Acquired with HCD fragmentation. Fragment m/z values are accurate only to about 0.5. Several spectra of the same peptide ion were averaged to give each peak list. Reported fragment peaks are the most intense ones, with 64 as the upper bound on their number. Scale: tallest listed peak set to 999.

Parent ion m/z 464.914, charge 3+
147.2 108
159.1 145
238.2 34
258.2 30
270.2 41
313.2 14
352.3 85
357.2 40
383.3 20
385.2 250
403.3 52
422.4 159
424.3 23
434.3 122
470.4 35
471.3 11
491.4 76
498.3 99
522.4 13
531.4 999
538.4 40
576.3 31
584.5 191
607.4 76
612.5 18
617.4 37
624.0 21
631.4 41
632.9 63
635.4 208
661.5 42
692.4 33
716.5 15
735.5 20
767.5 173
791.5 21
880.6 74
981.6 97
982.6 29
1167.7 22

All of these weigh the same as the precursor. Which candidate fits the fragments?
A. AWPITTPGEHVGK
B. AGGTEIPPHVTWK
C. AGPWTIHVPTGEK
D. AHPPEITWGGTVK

C, i.e. AGPWTIHVPTGEK.

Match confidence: 0.99
Matched peaks:
- 147.2: y1
- 434.3: y4
- 531.4: y5
- 767.5: y7
- 880.6: y8
- 981.6: y9
- 491.4: y9 2+
- 1167.7: y10
- 584.5: y10 2+
- 632.9: y11 2+
- 422.4: y11 3+
- 661.5: y12 2+
- 258.2: y2-H2O
- 159.1: immonium W
- 982.6: y9 13C